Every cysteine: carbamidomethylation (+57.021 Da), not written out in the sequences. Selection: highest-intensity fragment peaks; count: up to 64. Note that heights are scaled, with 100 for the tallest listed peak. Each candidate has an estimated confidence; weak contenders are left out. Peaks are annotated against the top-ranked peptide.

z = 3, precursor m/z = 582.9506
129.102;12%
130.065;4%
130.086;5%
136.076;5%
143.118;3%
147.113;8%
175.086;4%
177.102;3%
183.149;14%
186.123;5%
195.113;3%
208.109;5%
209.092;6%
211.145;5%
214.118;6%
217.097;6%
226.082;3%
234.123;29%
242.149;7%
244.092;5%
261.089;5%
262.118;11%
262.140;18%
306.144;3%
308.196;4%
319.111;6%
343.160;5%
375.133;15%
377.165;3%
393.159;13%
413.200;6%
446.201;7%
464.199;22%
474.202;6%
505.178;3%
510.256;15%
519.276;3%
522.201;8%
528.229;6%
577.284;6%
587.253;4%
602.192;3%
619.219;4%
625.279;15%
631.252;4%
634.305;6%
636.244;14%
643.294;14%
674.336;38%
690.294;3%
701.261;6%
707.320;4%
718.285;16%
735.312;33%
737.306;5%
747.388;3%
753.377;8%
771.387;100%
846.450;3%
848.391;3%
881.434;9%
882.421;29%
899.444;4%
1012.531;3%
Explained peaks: 771.39 y_7+, 674.34 y_6+, 735.31 b_6+, 234.12 a_2+, 882.42 y_8-NH3+, 464.20 y_4+, 262.14 y_2+, 718.29 b_6-NH3+, 625.28 internal PPISDD, 510.26 internal PPISD, 375.13 internal MEN, 183.15 internal PI-CO, 636.24 b_5+, 393.16 b_3+, 129.10 y_1-H2O+, 262.12 b_2+, 881.43 y_8-H2O+, 522.20 b_4+, 147.11 y_1+, 753.38 y_7-H2O+, 242.15 internal IQ, 528.23 internal PISDD, 413.20 internal PISD, 577.28 y_5+, 214.12 internal NV, 474.20 internal MENV, 343.16 internal ENV, 261.09 internal ME, 211.15 internal PI, 244.09 internal EN, 186.12 internal NV-CO, 130.09 y_1-NH3+, 619.22 b_5-NH3+, 707.32 a_6+, 308.20 internal PPI, 899.44 y_8+, 377.17 y_3+, 195.11 internal PP, 848.39 b_7+, 226.08 internal EN-H2O, 1012.53 y_9+, 505.18 b_4-NH3+
Suggested sequence: NFMENVIQPPISDDK
Probability correct: 99%
Alternatives: n/a
Elemental formula: C76H119N19O26S
Precursor mass error: +0.3 ppm
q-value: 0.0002

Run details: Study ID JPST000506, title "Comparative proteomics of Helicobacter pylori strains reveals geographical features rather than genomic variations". Recorded for this sample: organism: Helicobacter pylori. Digest: trypsin.